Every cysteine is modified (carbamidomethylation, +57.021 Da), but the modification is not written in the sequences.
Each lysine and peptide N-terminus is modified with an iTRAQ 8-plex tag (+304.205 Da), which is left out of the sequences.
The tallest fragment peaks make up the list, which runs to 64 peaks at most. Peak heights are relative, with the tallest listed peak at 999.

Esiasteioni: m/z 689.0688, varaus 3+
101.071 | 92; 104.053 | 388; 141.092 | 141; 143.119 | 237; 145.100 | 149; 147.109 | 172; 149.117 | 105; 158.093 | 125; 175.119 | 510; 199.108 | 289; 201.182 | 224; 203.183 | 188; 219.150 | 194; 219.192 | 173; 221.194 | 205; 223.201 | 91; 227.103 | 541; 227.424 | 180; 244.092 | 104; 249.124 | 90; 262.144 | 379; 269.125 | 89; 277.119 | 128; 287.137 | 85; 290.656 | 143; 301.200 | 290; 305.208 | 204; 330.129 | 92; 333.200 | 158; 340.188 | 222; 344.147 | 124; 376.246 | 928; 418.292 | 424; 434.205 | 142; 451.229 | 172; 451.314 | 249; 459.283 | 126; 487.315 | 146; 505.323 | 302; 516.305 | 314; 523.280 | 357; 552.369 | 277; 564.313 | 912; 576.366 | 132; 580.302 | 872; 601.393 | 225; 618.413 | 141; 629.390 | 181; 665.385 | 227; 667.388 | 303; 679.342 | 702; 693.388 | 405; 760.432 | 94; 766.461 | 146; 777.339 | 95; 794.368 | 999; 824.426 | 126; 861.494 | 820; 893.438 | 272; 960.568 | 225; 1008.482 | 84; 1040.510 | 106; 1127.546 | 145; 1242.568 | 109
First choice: LSLQDVPELVDTK - 0.99
Mods: only the fixed ones | Theoretical neutral mass: 2064.1928 Da | Share of listed intensity explained: 19% | Protein: Refilin B (RFLNB, A0A452G8J6) | Location: 5-17 | Organism: Capra hircus
What each peak is:
451.314,y1+
552.369,y2+
667.388,y3+
766.461,y4+
418.292,b1+
505.323,b2+
618.413,b3+
861.494,b5+
960.568,b6+
487.315,b2-H2O+
101.071,Q immonium

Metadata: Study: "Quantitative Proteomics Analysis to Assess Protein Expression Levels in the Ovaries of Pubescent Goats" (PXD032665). Sample: Capra hircus. Conditions of this sample: strain: Anhui white goat; material: ovary; itraq mix: prepubertal and pubertal ovaries. Protease used: trypsin. Instrument of acquisition: Q Exactive HF.